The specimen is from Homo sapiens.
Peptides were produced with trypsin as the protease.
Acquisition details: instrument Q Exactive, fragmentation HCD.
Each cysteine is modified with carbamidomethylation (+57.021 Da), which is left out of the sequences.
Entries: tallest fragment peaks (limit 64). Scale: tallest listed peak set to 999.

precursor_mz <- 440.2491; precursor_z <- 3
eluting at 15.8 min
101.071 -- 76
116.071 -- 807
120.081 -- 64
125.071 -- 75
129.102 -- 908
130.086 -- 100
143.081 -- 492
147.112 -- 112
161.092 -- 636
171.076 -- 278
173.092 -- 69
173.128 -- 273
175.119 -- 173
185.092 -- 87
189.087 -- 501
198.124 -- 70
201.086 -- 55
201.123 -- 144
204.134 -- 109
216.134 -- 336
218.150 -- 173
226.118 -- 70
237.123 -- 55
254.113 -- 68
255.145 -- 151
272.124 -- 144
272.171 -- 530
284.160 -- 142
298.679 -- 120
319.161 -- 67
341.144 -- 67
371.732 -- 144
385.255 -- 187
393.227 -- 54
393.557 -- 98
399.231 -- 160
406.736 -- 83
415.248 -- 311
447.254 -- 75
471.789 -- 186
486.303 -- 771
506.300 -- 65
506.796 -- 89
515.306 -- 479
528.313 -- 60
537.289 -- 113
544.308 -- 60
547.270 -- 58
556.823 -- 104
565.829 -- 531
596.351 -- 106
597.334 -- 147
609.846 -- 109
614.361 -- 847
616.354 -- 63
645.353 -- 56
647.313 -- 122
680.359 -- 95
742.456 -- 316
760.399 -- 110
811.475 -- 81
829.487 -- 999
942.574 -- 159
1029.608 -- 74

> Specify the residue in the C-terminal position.
Arginine, R.

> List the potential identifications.
STTSISKQTLPR (99%)

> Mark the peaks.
{"y1": 175.119, "y2": 272.171, "y3": 385.255, "y4": 486.303, "y5": 614.361, "y6": 742.456, "y6(2+)": 371.732, "y7": 829.487, "y7(2+)": 415.248, "y8": 942.574, "y8(2+)": 471.789, "y9": 1029.608, "y9(2+)": 515.306, "y10(2+)": 565.829, "y11(2+)": 616.354, "b2": 189.087, "y2-NH3": 255.145, "y5-H2O": 596.351, "y5-NH3": 597.334, "y5-H2O(2+)": 298.679, "y7-H2O": 811.475, "y7-NH3(2+)": 406.736, "y9-H2O(2+)": 506.300, "y9-NH3(2+)": 506.796, "y10-H2O(2+)": 556.823, "b2-H2O": 171.076, "b3-H2O": 272.124, "a2": 161.092, "int SI-CO": 173.128, "int SK-H2O": 198.124, "int SI": 201.123, "int SK": 216.134, "Imm-Q": 101.071}

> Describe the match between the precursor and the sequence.
Compared with the calculated m/z (440.2490), the error amounts to +0.2 ppm.

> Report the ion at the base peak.
mz=829.487; ion=y7; description=the last 7 residues (SKQTLPR), charge 1+

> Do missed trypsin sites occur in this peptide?
1: after K7.